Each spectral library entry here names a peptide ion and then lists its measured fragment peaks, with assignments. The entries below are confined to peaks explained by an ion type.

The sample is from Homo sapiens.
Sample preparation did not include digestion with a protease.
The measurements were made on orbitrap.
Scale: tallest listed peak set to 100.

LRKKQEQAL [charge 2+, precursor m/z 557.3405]
```
132.1019[29] <y1>
203.1392[19] <y2>
240.0982[16] <int. QE-H2O>
253.1663[32] <b2-NH3>
258.1088[13] <int. QE>
270.1930[18] <b2>
313.1874[11] <y3-H2O>
318.7189[14] <b5-H2O^2+>
327.7243[11] <b5^2+>
398.2878[13] <b3>
447.2698[19] <b7-H2O^2+>
482.7874[16] <b8-H2O^2+>
526.3826[30] <b4>
626.4451[9] <a5>
636.4291[9] <b5-H2O>
637.4127[26] <b5-NH3>
654.4420[30] <b5>
755.4893[45] <a6>
765.4747[44] <b6-H2O>
783.4844[93] <b6>
883.5496[9] <a7>
894.5180[68] <b7-NH3>
911.5430[86] <b7>
954.5886[68] <a8>
965.5519[55] <b8-NH3>
982.5784[100] <b8>
1000.5867[60] <y8>
1113.6810[86] <precursor>
```
Confidence: 99%

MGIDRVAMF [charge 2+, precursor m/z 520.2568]
```
120.0808[100] <immonium F>
166.0863[34] <y1>
573.2815[16] <b5>
623.3344[12] <y5>
715.3917[29] <a7>
738.3605[20] <y6>
743.3797[26] <b7>
846.4325[22] <a8>
851.4451[19] <y7>
874.4247[8] <b8>
908.4661[75] <y8>
```
Confidence: 99%

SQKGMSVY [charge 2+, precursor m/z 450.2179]
```
136.0756[100] <immonium Y>
159.1127[14] <int. SV-CO>
182.0811[100] <y1>
187.1077[5] <int. SV>
189.0692[4] <int. GM>
199.0714[3] <b2-NH3>
216.0978[23] <b2>
258.0911[6] <int. GMS-H2O>
276.1012[5] <int. GMS>
281.1500[3] <y2>
317.1643[4] <int. KGM>
326.1825[3] <b3-H2O>
327.1656[3] <b3-NH3>
344.1933[3] <b3>
383.2033[5] <b4-H2O>
401.2141[6] <b4>
404.1957[15] <int. KGMS>
514.2443[4] <b5-H2O>
532.2548[7] <b5>
601.2760[11] <b6-H2O>
619.2855[23] <b6>
666.3235[3] <y6-H2O>
684.3392[4] <y6>
718.3536[4] <b7>
```
Confidence: 99%

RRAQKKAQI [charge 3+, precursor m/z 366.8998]
```
132.1019[24] <y1>
157.1084[7] <b2^2+>
242.1502[11] <y2-H2O>
243.1342[6] <y2-NH3>
375.7460[13] <b6-H2O^2+>
376.2359[13] <b6-NH3^2+>
484.2997[26] <b8^2+>
495.2783[11] <b4-NH3>
512.3050[14] <b4>
623.3737[21] <b5-NH3>
640.4019[51] <b5>
768.4932[66] <b6>
811.5359[66] <a7>
821.5207[88] <b7-H2O>
839.5311[67] <b7>
950.5643[100] <b8-NH3>
1098.6854[25] <precursor>
```
Confidence: 99%

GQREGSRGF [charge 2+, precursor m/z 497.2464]
```
112.0869[3] <immonium R-NH3>
120.0808[5] <immonium F>
166.0862[5] <y1>
169.0608[4] <b2-NH3>
186.0873[5] <b2>
223.1079[5] <y2>
227.1137[1] <b4-H2O^2+>
342.1885[3] <b3>
362.1821[2] <y3-NH3>
386.1961[4] <b7^2+>
396.1927[2] <y7-NH3^2+>
404.7072[2] <y7^2+>
406.1940[3] <b8-NH3^2+>
443.2363[1] <a4>
466.2408[1] <y4>
471.2313[1] <b4>
488.2427[2] <precursor-H2O^2+>
523.2619[11] <y5>
528.2516[2] <b5>
587.2884[1] <a6>
597.2737[1] <b6-H2O>
615.2842[4] <b6>
634.2911[3] <y6-H2O>
652.3052[14] <y6>
754.3596[4] <b7-NH3>
791.3793[14] <y7-NH3>
811.3807[3] <b8-NH3>
828.4061[2] <b8>
993.4857[100] <precursor>
```
Confidence: 99%

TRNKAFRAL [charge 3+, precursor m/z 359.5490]
```
120.0809[47] <immonium F>
132.1019[10] <y1>
241.1295[20] <b2-NH3>
258.1563[14] <b2>
277.1645[10] <b5-H2O^2+>
277.6559[7] <b5-NH3^2+>
286.1694[9] <b5^2+>
342.2133[11] <y3-NH3>
344.2046[7] <a3>
372.1992[12] <b3>
375.2128[6] <int. AFR>
399.2455[8] <int. RNK>
483.2671[6] <b4-NH3>
488.2964[7] <y8^2+>
500.2951[18] <b4>
506.3082[100] <y4>
577.3457[59] <y5>
```
Confidence: 99%